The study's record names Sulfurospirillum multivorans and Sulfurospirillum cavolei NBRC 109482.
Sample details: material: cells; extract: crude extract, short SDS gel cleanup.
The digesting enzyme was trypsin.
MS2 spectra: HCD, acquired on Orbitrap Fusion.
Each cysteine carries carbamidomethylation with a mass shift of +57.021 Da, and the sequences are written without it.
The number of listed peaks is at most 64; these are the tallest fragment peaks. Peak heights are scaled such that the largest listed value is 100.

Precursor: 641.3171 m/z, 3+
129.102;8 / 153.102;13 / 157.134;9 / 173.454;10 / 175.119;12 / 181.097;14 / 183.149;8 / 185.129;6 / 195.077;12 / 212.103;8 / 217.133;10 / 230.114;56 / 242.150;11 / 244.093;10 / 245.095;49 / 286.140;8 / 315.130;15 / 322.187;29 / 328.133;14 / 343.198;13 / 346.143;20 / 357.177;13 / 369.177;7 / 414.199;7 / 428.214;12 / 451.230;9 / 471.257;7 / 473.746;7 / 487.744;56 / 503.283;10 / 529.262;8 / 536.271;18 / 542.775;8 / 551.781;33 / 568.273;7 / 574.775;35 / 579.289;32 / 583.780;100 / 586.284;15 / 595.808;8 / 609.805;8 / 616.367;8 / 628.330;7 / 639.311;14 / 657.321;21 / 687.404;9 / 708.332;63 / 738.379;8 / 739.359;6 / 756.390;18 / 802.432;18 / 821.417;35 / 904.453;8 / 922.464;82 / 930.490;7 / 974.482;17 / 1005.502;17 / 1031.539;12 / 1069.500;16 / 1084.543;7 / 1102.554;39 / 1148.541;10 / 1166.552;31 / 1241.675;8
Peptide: TQLQDAVPM[+15.9949]TLEQEFR
How sure: almost certain, 99%
Mods: oxidation on M9
Calculated monoisotopic mass: 1920.9251 Da
Backbone bonds with an ion: 14 of 15
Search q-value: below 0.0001
Measured neutral mass: 1920.929 Da
Residues whose order the peaks leave open: T1-Q2
Fragment assignments: 175.119 -> y1, 322.187 -> y2, 451.230 -> y3, 579.289 -> y4, 708.332 -> y5, 821.417 -> y6, 922.464 -> y7, 1069.500 -> y8, 1166.552 -> y9, 583.780 -> y9^2+, 230.114 -> b2, 343.198 -> b3, 471.257 -> b4, 586.284 -> b5, 657.321 -> b6, 756.390 -> b7, 904.453 -> y7-H2O, 1005.502 -> y8-CH4SO, 1102.554 -> y9-CH4SO, 1148.541 -> y9-H2O, 551.781 -> y9-CH4SO^2+, 574.775 -> y9-H2O^2+, 212.103 -> b2-H2O, 568.273 -> b5-H2O, 639.311 -> b6-H2O, 738.379 -> b7-H2O, 739.359 -> b7-NH3, 242.150 -> int. QL, 244.093 -> int. QD, 245.095 -> int. PM[+15.9949], 286.140 -> int. DAV, 315.130 -> int. QDA, 328.133 -> int. PM[+15.9949]T-H2O, 346.143 -> int. PM[+15.9949]T, 357.177 -> int. LQD, 414.199 -> int. QDAV, 428.214 -> int. LQDA